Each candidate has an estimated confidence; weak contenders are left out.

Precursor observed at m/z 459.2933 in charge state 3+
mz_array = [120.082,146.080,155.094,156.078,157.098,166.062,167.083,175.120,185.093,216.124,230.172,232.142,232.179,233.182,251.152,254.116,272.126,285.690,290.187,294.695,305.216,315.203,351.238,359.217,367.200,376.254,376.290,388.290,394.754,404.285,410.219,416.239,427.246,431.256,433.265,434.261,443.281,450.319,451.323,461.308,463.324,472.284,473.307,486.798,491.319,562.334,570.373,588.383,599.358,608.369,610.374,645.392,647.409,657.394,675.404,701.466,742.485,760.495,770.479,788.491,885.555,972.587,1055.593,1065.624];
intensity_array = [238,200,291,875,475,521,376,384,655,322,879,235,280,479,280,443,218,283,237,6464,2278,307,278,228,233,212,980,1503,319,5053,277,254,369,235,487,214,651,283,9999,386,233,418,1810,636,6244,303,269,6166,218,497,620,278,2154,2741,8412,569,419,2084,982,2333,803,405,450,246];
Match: [TMTpro]-VSPSIHK[TMTpro]
Match probability: 0.99
Close rivals: n/a
Modified residues: a TMTpro tag on the N-terminus and a TMTpro tag on K7; Share of listed intensity explained: 82%; Bond coverage: 6 of 6; Protein: Histone deacetylase 4 (Hdac4, Q6NZM9); Species: Mus musculus; Order taken from the database: none
Assignments: int(SP-CO) at 157.098, int(SP-H2O) at 167.083, int(SP) at 185.093, int(IH) at 251.152, int(SPS-H2O) at 254.116, int(SPS) at 272.126, y2^2 at 294.695, tag ion at 305.216, y3^2 at 351.238, a1 at 376.290, y4^2 at 394.754, b1 at 404.285, y5^2 at 443.281, y1 at 451.323, a2 at 463.324, b2-H2O at 473.307, y6^2 at 486.798, b2 at 491.319, y2-H2O at 570.373, y2 at 588.383, a4 at 647.409, b4-H2O at 657.394, b4 at 675.404, y3 at 701.466, a5 at 760.495, b5-H2O at 770.479, b5 at 788.491, y5 at 885.555, y6 at 972.587

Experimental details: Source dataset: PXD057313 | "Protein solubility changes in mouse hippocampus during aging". organism=Mus musculus. Sample conditions: run type: fraction series; material: hippocampus; fraction: 9. Protease used: trypsin. Recorded with HCD fragmentation (instrument: Orbitrap Exploris 480).